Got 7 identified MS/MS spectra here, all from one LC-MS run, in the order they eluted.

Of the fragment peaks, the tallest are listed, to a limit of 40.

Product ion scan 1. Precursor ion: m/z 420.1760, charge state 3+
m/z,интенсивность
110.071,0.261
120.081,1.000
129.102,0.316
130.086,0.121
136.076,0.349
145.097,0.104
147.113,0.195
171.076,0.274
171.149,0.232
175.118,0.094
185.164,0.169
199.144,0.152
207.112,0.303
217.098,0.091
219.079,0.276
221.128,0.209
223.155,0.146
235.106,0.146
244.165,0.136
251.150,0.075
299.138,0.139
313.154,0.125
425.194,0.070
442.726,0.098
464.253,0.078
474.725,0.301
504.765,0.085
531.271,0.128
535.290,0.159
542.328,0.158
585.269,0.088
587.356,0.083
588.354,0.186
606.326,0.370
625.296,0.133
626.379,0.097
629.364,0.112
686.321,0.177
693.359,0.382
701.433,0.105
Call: DMYYTTHDGR
Conf.: 0.90
Lower-ranked matches: none found
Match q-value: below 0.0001
Observed mass: 1257.506 Da
Peak identities:
imm. Y	136.076
a2	219.079
imm. H	110.071
y6	686.321
y1	175.118
y5	585.269
y7²⁺	425.194
Probably co-isolated: FSAAVM[+15.9949]AK, 2+, precursor 420.72. Ions: y1 147.113, b2 235.106, y4 464.253, y5 535.290, y6 606.326, y7 693.359

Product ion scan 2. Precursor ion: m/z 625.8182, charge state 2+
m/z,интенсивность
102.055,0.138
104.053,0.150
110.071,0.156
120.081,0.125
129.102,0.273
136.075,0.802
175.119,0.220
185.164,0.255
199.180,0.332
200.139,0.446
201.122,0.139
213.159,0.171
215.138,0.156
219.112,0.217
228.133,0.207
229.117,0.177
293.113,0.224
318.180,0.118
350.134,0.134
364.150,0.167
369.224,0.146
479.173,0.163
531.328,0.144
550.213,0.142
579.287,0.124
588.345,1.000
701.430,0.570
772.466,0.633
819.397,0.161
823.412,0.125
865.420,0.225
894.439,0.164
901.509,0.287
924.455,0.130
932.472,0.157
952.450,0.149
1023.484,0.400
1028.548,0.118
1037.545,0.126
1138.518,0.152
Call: ADYEALGATLAR
Conf.: 0.90
Lower-ranked matches: none found
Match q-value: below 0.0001
Observed mass: 1249.622 Da
Peak identities:
y6	588.345
imm. Y	136.075
y8	772.466
y7	701.430
y9	901.509
int(YE)	293.113
y1	175.119
int(YEA)	364.150
b4	479.173
int(TL)	215.138
y5	531.328
b5	550.213
imm. E	102.055
b3	350.134
Probably co-isolated: IDASGYEFPPR, 2+, precursor 626.30. Ions: b2 229.117, y3 369.224, y7 865.420, y8 952.450, y9 1023.484, y10 1138.518

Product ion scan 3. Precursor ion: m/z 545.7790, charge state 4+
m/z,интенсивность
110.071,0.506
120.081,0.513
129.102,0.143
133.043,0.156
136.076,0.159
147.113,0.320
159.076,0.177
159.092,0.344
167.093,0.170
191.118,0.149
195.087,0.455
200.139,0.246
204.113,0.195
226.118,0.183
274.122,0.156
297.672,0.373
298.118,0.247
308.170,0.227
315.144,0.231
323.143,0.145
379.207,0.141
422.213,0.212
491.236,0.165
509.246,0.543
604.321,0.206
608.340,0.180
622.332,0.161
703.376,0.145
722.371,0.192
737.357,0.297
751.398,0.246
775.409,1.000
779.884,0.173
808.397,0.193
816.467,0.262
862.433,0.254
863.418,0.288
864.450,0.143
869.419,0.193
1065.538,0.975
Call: GGAHVSIDALGHPVTC[+57.0215]FNSIK
Conf.: 0.99
Lower-ranked matches: none found
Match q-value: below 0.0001
Observed mass: 2179.087 Da
Peak identities:
y9	1065.538
b6	509.246
imm. F	120.081
imm. H	110.071
int(GH)	195.087
y1	147.113
b8	737.357
int(AHV)	308.170
b5	422.213
b7-H2O	604.321
b9	808.397
y7	869.419
y13²⁺	722.371
y5	608.340
y14²⁺	779.884
int(GH-CO)	167.093
b6-H2O	491.236
b7	622.332
imm. C(cam)	133.043
b4	323.143
y1-H2O	129.102
int(ALGH)	379.207

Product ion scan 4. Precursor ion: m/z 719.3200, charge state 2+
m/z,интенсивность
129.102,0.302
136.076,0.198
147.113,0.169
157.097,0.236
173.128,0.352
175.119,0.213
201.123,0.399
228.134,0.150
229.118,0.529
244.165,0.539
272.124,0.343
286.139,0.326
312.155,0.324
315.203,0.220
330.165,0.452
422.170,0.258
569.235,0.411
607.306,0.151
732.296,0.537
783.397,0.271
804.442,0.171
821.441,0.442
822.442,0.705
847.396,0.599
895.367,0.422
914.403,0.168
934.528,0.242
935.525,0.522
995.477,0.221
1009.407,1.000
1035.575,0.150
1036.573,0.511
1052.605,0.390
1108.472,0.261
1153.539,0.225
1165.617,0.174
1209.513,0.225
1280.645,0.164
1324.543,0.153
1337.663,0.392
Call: LDTVNYYFC[+57.0215]DK
Conf.: 0.99
Lower-ranked matches: none found
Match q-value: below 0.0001
Observed mass: 1436.625 Da
Peak identities:
y7	1009.407
y5	732.296
b2	229.118
b3	330.165
y6	895.367
y4	569.235
a2	201.123
b3-H2O	312.155
y1-H2O	129.102
y8	1108.472
y3	422.170
y9	1209.513
imm. Y	136.076
y1	147.113
y10	1324.543
Probably co-isolated: VGDETLTLEYAPK, 2+, precursor 718.36. Ions: b2 157.097, y2 244.165, b3 272.124, y3 315.203, y5 607.306, y7 821.441, y8 934.528, y9 1035.575

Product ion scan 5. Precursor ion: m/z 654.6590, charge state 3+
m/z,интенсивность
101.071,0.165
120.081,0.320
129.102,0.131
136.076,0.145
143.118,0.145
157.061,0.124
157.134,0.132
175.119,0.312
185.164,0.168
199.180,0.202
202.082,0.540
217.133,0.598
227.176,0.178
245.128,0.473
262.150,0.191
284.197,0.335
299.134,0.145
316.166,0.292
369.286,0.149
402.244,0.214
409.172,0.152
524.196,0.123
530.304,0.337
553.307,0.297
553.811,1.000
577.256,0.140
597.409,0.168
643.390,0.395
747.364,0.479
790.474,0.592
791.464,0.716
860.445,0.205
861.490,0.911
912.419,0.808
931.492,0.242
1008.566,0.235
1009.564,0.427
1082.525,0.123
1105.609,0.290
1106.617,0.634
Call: M[+15.9949]GATDALNLQAIGLEADSR
Conf.: 0.90
Lower-ranked matches: none found
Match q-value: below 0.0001
Observed mass: 1960.955 Da
Peak identities:
y7	747.364
y1	175.119
y8	860.445
y2	262.150
imm. Q	101.071
y5	577.256
Probably co-isolated: SNPFAFLQQVR, 2+, precursor 653.85. Ions: b2 202.082, b3 299.134, y3 402.244, y4 530.304, y5 643.390, y7 861.490, y8 1008.566, y9 1105.609

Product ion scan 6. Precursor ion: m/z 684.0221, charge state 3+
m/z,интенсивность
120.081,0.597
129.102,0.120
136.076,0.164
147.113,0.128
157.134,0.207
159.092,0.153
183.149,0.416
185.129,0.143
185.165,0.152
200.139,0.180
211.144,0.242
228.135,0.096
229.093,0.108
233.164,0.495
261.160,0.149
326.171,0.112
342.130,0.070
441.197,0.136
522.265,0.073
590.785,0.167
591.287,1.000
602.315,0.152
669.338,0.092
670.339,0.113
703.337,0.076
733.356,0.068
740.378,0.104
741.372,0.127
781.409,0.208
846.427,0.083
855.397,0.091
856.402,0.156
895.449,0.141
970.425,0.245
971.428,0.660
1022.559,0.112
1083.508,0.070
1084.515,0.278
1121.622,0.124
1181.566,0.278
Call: FINNPDEVVEDTVKGFVK
Conf.: 0.90
Lower-ranked matches: none found
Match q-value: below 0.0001
Observed mass: 2049.044 Da
Peak identities:
imm. F	120.081
a2	233.164
y14²⁺	781.409
b2	261.160
y16²⁺	895.449
int(PDEV)	441.197
y1	147.113
y10	1121.622
y1-H2O	129.102
y9	1022.559
int(PDE)	342.130
Probably co-isolated: LAPLDDAFEFAR, 2+, precursor 682.85. Ions: b2 185.129, y4 522.265, y5 669.338, y6 740.378, y7 855.397, y8 970.425, y9 1083.508

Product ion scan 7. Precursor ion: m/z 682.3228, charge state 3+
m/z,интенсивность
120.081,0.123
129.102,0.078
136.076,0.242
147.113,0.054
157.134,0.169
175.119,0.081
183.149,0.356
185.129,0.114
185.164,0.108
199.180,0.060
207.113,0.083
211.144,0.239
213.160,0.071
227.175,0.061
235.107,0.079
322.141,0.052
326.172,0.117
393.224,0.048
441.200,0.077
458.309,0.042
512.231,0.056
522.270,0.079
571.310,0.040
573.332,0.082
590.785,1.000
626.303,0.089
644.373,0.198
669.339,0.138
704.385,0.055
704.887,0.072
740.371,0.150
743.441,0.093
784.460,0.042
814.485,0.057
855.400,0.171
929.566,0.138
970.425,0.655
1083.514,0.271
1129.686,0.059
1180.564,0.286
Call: GGYFDQPYDTSAVADIVAR
Conf.: 0.90
Lower-ranked matches: none found
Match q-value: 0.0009
Observed mass: 2043.947 Da
Peak identities:
imm. Y	136.076
y6	644.373
imm. F	120.081
y7	743.441
y5	573.332
y1	175.119
y8	814.485
y4	458.309
Probably co-isolated: LAPLDDAFEFAR, 2+, precursor 682.85. Ions: b2 185.129, y3 393.224, y4 522.270, y5 669.339, y6 740.371, y7 855.400, y8 970.425, y9 1083.514, y10 1180.564

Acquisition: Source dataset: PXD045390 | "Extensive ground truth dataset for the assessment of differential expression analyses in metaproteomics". Proteins were cut into peptides with trypsin. MS/MS on Orbitrap Exploris 480, fragmentation by HCD.